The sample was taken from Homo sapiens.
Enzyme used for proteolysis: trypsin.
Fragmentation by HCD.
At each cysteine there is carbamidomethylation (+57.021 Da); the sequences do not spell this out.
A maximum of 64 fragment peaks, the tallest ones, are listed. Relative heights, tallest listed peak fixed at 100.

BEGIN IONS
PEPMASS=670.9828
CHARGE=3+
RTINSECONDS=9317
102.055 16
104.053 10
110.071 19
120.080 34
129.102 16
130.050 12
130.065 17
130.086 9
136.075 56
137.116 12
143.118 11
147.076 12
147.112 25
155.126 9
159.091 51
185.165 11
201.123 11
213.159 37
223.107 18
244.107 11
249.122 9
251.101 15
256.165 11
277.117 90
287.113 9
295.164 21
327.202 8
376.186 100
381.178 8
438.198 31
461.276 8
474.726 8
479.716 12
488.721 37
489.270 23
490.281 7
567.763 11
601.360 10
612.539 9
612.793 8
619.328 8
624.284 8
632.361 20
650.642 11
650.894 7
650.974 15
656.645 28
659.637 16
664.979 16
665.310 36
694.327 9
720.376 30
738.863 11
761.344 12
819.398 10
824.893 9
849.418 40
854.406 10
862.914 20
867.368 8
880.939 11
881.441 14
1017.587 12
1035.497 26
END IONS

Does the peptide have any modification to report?
Yes. To report: carbamylation on the N-terminus.

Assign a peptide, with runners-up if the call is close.
[Carbamyl]-GWSHIHNTWETEETLK
Assignment confidence: 99%

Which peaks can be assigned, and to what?
147.112 y1, 490.281 y4, 619.328 y5, 720.376 y6, 849.418 y7, 1035.497 y8, 694.327 y11^2, 819.398 y13^2, 862.914 y14^2, 287.113 b2, 624.284 b5, 761.344 b6, 381.178 b6^2, 438.198 b7^2, 488.721 b8^2, 129.102 y1-H2O, 130.086 y1-NH3, 854.406 y14-NH3^2, 479.716 b8-H2O^2, 867.368 b14-H2O^2, 664.979 parent-H2O^3, 665.310 parent-NH3^3, 102.055 imm(E), 110.071 imm(H), 159.091 imm(W)